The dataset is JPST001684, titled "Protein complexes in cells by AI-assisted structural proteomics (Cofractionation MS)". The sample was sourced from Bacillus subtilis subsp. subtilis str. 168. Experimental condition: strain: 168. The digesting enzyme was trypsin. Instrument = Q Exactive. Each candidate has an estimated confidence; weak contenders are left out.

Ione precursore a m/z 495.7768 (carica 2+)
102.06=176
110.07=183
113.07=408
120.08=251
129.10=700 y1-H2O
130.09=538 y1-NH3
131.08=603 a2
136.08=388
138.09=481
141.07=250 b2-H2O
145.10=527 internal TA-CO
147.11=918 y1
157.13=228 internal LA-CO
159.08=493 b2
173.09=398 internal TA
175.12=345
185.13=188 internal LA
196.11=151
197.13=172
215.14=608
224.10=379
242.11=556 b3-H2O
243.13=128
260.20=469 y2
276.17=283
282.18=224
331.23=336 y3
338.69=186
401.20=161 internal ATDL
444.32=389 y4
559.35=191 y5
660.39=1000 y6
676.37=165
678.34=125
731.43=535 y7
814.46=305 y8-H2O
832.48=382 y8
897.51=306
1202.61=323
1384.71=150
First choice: GTTATDLALK
How sure: 99%
Could also be: none
Modifications: none; Calculated monoisotopic mass: 989.5393 Da; Explained intensity: 63%; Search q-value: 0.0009; Protein match: Aconitate hydratase A (citB, P09339); Residues: 268-277; Species: Bacillus subtilis; Neutral mass: 989.539 Da; Peptide ends: one end was not made by the enzyme; Order not shown by the fragments: G1-T2